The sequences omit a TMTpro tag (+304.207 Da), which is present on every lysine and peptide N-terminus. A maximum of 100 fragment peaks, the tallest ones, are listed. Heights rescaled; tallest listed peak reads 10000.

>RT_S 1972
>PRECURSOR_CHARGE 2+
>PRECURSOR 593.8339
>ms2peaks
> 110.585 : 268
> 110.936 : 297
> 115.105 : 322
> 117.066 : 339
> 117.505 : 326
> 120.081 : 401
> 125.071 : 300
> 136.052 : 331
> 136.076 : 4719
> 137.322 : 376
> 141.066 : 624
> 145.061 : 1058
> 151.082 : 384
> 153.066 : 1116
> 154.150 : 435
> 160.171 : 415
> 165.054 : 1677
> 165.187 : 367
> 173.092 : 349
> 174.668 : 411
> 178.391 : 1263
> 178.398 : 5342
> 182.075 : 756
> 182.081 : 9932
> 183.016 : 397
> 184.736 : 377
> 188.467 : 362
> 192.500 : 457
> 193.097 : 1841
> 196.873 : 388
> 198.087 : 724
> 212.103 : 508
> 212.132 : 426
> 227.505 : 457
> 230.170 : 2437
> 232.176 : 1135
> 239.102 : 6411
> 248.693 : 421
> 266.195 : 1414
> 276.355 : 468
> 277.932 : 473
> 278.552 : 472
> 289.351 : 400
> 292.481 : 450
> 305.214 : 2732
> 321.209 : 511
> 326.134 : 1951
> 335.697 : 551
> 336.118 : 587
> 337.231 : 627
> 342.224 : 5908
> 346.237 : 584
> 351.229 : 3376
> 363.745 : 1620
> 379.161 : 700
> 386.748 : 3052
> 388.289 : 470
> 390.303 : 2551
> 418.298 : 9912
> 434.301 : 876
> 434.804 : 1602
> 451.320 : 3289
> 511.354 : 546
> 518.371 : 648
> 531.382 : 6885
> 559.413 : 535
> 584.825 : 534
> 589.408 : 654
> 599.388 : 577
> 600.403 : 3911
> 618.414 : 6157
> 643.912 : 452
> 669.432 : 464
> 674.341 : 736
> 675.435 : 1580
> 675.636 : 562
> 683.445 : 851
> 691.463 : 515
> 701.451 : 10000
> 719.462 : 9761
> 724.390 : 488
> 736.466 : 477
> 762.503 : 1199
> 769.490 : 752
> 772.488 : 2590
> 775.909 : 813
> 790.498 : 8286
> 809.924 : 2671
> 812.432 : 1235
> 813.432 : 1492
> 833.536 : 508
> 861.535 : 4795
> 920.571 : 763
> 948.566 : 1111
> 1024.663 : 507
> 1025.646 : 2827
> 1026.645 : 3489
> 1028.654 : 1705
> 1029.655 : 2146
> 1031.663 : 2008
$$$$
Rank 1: LLSTAASGY
Confidence in the match: 99%
Also possible: nothing close
Modifications: only the fixed ones; Calculated mass: 1185.6566 Da; Mass error: -2.8 ppm; Share of listed intensity explained: 55%; Bonds covered: 8 of 8; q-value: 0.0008; Protein: Large ribosomal subunit protein bL33m (MRPL39, P36533); Location: 13-21; Protein's organism: Saccharomyces cerevisiae; Observed mass: 1185.653 Da; Peptide ends: one end was not made by the enzyme
Annotation:
ion	m/z
y1	182.081
y2	239.102
y3	326.134
b1	418.298
b2	531.382
b3	618.414
b4	719.462
b5	790.498
b6	861.535
b7	948.566
y4-H2O	379.161
b3-H2O	600.403
b4-H2O	701.451
b5-H2O	772.488
a1	390.303
a4	691.463
a5	762.503
a6	833.536
a7	920.571
parent-H2O 2+	584.825
int(SG-CO)	117.066
int(SG)	145.061
int(TA)	173.092
imm. Y	136.076
cleaved tag	305.214

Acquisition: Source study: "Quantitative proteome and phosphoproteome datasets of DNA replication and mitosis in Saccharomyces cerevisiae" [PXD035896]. The biological material was derived from Saccharomyces cerevisiae. The study profiles proteome and phosphoproteome changes during S-phase progression and mitotic arrest in budding yeast. Triplicate cultures were synchronized in G1 with alpha factor and released into fresh medium (harvested at 30 and 40 min, early and late S-phase) or into nocodazole (harvested at 90 min, mitotic arrest). Samples were multiplexed with TMT isobaric tags. Cells harvested by centrifugation, rinsed with 20% TCA, digested, TMT-labelled and multiplexed; proteome and phosphopeptide-enriched fractions analysed on Orbitrap Fusion Lumos and Orbitrap Eclipse. Recorded for this sample: strain: W303; material: cells; genotype: wild type; medium: YEPD (yeast extract, peptone, glucose); method: TMT isobaric labelling. Protease used: trypsin. Precursors were fragmented using HCD.